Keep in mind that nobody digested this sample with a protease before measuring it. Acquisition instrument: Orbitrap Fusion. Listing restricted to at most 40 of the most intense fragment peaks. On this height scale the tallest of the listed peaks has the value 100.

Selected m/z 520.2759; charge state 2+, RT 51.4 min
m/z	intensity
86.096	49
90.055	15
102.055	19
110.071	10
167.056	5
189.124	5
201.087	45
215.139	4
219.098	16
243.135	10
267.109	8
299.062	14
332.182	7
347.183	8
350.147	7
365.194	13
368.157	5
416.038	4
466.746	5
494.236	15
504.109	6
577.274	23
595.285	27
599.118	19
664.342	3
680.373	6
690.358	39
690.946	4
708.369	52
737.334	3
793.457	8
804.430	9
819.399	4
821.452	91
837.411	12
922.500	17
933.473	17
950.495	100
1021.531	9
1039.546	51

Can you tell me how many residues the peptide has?
9 residues long.

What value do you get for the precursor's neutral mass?
Evaluating 2 × (m/z − 1.00728) gives 1038.537 Da.

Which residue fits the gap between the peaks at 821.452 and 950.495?
With a residue mass of 129.043, glutamate (E) matches the gap of 129.043.

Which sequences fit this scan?
NIHETILEA (99%)

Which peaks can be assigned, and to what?
y1 at 90.06 | y2 at 219.10 | y3 at 332.18 | b3 at 365.19 | b4 at 494.24 | b5 at 595.29 | b6 at 708.37 | b7 at 821.45 | b8 at 950.50 | y2-H2O at 201.09 | b3-H2O at 347.18 | b5-H2O at 577.27 | b6-H2O at 690.36 | b7-NH3 at 804.43 | b8-NH3 at 933.47 | b8-H2O^2 at 466.75 | a6 at 680.37 | a7 at 793.46 | a8 at 922.50 | precursor at 1039.55 | int(TI) at 215.14 | int(LE) at 243.14 | int(HE) at 267.11 | int(HET-H2O) at 350.15 | int(HET) at 368.16 | Imm-L/I at 86.10 | Imm-E at 102.06 | Imm-H at 110.07

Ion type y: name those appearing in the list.
y1, y2 and y3.

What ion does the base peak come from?
m/z 950.495 is identified as b8, representing the first 8 residues (NIHETILE), charge 1+.

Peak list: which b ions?
b3, b4, b5, b6, b7 and b8.